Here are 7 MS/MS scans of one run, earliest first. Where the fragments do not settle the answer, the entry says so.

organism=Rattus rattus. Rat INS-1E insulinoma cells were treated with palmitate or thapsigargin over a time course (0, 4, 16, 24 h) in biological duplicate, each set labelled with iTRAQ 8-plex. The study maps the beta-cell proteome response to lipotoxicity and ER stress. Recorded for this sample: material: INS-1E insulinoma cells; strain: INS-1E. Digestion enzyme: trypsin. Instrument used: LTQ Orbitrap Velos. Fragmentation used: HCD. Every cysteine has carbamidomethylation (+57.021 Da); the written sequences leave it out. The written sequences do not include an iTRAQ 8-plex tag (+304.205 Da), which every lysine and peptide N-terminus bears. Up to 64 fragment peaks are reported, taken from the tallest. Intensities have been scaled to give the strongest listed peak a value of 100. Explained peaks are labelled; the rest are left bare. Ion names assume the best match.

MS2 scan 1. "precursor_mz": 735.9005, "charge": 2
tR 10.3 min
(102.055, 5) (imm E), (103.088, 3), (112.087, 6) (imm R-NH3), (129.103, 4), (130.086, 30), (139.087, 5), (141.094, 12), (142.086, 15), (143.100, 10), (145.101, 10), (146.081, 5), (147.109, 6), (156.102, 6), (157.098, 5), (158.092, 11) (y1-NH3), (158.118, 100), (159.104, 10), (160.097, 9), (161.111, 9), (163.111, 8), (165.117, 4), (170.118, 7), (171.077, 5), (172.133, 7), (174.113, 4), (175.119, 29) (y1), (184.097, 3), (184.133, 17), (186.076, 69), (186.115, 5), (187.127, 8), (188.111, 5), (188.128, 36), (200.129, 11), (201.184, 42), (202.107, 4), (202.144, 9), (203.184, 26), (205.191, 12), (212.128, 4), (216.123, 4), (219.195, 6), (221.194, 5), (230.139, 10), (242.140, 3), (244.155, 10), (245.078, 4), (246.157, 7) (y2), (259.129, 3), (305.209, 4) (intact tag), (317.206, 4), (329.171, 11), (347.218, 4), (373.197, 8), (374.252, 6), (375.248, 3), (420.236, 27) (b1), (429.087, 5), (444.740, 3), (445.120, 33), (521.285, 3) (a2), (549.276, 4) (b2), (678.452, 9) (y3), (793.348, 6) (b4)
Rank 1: DEEDKAR
How sure: good
Close rivals: n/a
Mass error: -4.8 ppm
Intensity explained: 15%
Bonds covered: 5 of 6

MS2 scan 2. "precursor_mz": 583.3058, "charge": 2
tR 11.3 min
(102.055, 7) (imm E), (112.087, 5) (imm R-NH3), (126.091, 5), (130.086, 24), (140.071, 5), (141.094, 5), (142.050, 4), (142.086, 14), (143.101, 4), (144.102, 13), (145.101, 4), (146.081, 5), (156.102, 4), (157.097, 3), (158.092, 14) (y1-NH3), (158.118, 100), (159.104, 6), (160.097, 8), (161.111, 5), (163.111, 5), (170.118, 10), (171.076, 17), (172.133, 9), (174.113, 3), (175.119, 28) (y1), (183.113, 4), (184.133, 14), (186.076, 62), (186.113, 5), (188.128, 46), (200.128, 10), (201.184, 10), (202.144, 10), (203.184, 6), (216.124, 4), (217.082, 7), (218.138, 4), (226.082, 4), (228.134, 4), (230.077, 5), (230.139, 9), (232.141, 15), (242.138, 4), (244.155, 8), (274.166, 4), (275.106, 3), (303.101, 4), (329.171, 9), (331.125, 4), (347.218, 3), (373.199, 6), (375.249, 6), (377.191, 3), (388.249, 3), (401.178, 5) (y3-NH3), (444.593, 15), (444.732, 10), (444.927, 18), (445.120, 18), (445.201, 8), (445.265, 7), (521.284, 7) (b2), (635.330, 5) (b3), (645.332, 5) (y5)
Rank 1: TDNINER
How sure: fair
Close rivals: n/a

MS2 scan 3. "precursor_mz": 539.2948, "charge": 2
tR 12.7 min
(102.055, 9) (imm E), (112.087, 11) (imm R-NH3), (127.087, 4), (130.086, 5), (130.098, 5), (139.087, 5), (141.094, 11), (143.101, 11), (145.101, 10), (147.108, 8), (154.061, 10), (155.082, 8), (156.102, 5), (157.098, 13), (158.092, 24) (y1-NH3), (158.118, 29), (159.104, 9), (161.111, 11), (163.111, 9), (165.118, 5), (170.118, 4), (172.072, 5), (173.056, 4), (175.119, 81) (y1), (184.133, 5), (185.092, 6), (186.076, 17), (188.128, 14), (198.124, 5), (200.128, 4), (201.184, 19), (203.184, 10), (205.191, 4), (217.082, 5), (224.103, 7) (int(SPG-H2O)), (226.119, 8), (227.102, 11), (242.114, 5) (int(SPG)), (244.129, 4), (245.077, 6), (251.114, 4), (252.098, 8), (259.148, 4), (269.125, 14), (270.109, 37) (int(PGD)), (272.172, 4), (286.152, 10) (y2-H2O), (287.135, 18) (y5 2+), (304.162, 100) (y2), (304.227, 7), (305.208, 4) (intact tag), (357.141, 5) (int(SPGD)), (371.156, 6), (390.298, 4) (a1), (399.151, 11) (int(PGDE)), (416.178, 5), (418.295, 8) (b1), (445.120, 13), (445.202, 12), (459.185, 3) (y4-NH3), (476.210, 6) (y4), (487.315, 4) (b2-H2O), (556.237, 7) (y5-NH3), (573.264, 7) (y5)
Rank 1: ISPGDER
How sure: good
Close rivals: n/a
Mass error: -1.7 ppm
Intensity explained: 50%
Bonds covered: 5 of 6

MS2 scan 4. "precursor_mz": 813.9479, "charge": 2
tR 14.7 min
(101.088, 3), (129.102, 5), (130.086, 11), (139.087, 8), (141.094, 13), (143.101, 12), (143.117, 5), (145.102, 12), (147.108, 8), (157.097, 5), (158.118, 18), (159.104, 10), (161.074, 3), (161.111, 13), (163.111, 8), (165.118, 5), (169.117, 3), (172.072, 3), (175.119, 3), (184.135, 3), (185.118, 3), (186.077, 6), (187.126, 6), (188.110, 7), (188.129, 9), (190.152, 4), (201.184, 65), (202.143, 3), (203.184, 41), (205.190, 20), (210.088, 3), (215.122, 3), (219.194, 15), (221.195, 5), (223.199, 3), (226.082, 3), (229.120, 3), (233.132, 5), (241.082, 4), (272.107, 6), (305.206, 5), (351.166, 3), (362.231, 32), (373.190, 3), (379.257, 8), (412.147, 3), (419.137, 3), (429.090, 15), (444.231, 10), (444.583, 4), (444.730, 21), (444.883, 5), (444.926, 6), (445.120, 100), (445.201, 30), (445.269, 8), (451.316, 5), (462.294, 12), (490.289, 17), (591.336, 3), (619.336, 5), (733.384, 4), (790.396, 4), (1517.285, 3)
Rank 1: none found

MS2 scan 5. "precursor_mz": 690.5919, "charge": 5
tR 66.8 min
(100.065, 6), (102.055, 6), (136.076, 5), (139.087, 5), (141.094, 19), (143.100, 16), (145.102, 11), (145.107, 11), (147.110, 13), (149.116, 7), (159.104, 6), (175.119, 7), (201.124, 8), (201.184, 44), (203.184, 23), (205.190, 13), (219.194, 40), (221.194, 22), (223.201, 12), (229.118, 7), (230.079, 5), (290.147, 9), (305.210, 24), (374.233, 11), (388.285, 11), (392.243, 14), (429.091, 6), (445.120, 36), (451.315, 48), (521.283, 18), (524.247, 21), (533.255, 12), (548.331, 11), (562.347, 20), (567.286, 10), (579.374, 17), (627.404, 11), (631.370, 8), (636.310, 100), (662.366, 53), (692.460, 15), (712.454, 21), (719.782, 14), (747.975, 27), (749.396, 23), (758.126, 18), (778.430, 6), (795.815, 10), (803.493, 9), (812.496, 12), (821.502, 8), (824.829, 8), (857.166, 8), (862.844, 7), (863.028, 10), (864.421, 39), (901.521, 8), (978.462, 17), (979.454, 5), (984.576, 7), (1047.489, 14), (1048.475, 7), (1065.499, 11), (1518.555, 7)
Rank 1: none found

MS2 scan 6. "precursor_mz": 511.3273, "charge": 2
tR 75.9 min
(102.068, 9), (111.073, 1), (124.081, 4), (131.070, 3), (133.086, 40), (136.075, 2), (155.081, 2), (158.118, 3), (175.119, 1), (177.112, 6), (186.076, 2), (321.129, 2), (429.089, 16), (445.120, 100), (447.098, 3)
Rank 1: unknown

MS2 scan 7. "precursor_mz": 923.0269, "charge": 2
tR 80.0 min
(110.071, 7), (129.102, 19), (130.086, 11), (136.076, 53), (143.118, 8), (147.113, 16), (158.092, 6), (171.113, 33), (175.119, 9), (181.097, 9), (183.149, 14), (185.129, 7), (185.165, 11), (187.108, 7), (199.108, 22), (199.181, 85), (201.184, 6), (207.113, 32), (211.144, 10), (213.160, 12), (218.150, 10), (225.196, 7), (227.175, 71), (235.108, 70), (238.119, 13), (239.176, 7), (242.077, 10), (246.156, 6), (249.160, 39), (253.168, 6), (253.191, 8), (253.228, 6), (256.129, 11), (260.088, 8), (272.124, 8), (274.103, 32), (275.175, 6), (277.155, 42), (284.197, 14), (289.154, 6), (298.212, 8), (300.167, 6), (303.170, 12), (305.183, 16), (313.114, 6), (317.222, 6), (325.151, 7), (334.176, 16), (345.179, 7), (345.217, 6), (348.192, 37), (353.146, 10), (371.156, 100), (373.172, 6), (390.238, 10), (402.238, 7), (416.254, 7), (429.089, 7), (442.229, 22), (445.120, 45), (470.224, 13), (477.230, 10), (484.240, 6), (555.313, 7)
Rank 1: none found